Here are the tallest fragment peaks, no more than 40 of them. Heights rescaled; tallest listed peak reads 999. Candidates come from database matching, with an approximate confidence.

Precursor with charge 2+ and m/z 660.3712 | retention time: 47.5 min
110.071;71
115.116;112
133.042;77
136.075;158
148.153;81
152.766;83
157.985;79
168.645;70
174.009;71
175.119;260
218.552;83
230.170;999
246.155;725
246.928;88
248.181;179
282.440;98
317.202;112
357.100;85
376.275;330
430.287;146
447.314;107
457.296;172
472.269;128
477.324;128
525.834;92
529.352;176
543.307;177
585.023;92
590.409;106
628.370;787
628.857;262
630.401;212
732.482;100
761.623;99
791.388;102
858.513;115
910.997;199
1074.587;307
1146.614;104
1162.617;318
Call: [+229.1629]-SLVTVETDAR
P(correct): 0.99
Mods: a TMT 6/10/11-plex tag on the N-terminus; Molecular formula: C53[13C]4H99N14[15N]O20; Error: -1.3 ppm; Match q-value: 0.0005; Observed mass: 1318.728 Da; Order taken from the database: V5-E6, T7-D8
Peak annotations:
ion	m/z
y1	175.12
whole tag	230.17
y2	246.16
b1	317.20
b2	430.29
b3	529.35
b4	630.40
y7	791.39
b6	858.51
b8	1074.59

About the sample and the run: Sample from Felis catus. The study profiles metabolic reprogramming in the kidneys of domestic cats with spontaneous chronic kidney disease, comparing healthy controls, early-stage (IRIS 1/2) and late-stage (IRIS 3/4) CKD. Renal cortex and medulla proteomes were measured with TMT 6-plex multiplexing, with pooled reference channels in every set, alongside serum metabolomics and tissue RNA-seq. Sample details: material: kidney cortex. The digesting enzyme was trypsin. The experiment used Orbitrap Fusion Lumos as its mass spectrometer.